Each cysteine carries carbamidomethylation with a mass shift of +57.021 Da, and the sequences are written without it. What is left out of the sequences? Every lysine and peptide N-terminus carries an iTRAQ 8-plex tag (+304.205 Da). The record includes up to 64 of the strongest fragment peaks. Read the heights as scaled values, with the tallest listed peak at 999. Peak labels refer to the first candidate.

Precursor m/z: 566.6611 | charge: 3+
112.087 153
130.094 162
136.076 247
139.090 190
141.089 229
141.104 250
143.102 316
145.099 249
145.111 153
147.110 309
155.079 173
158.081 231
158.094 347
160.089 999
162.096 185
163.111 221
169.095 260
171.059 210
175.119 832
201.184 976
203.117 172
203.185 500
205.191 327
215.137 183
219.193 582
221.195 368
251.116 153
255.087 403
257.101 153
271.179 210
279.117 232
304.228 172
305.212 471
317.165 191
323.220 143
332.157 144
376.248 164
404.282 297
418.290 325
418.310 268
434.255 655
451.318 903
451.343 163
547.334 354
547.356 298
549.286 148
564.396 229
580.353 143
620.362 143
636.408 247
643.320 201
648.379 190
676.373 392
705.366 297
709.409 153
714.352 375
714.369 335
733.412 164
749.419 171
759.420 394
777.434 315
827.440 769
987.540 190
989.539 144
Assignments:
- 451.318: y1 +K
- 580.353: y2 +E
- 709.409: y3 +E
- 434.255: b1 +E
- 547.334: b2 +I
- 676.373: b3 +E
- 777.434: b4 +T
- 759.420: b4-H2O
- 648.379: a3
- 305.212: whole tag
Shortlist:
#1 EIETLVEEK (99%)
PTMs: only the fixed ones | Molecular formula: C61[13C]14H128N16[15N]2O25 | Calculated monoisotopic mass: 1696.9708 Da | Precursor error: -5.5 ppm | Explained intensity: 20% | Protein's organism: Mus musculus | Precursor neutral mass: 1696.961 Da

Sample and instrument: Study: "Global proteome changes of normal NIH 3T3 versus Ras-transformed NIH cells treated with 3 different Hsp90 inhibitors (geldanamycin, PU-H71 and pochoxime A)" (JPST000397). This sample is of Mus musculus origin. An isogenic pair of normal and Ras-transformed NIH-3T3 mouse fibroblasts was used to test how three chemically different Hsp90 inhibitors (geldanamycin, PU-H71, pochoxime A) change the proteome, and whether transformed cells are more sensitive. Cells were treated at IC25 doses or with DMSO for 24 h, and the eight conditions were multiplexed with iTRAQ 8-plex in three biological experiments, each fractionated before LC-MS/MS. The sample: material: cultured fibroblast cells; time: 24 h treatment; medium: DMEM with 10% fetal bovine serum; mixed in run: normal NIH-3T3 and Ras-transformed NIH-3T3 cells treated with vehicle (DMSO), geldanamycin, PU-H71 or pochoxime A. The protein sample was treated with trypsin for digestion. Analysis was carried out on TripleTOF 5600.